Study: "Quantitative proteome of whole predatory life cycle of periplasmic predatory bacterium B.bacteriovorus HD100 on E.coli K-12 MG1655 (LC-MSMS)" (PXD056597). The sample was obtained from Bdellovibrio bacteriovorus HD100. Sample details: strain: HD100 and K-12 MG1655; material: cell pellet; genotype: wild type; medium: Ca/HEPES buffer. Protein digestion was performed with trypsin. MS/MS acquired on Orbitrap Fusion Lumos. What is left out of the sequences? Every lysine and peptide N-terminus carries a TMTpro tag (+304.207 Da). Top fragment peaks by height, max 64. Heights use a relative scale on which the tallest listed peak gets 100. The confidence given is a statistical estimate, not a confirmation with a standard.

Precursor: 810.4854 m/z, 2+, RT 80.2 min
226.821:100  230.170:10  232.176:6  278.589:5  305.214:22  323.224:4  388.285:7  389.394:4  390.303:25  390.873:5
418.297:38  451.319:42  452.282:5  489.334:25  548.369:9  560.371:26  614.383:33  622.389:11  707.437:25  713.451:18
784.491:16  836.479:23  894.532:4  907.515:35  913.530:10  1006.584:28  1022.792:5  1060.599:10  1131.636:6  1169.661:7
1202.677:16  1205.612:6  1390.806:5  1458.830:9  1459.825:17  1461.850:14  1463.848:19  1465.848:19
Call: IAAFEAVYK, 0.99
Chemical formula: C65[13C]14H124N12[15N]4O19
Calculated monoisotopic mass: 1618.9580 Da
Intensity explained: 60%
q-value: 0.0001
From protein: Putative methyl accepting chemotaxis protein (Bd1340, Q6MNB9)
Residues: 113-121
Organism: Bdellovibrio bacteriovorus
Stretches of unproven order: none
Annotated peaks:
| m/z | ion |
|---|---|
| 305.214 | whole tag |
| 390.303 | a1 |
| 418.297 | b1 |
| 451.319 | y1 |
| 489.334 | b2 |
| 560.371 | b3 |
| 614.383 | y2 |
| 707.437 | b4 |
| 713.451 | y3 |
| 784.491 | y4 |
| 836.479 | b5 |
| 907.515 | b6 |
| 913.530 | y5 |
| 1006.584 | b7 |
| 1060.599 | y6 |
| 1131.636 | y7 |
| 1169.661 | b8 |
| 1202.677 | y8 |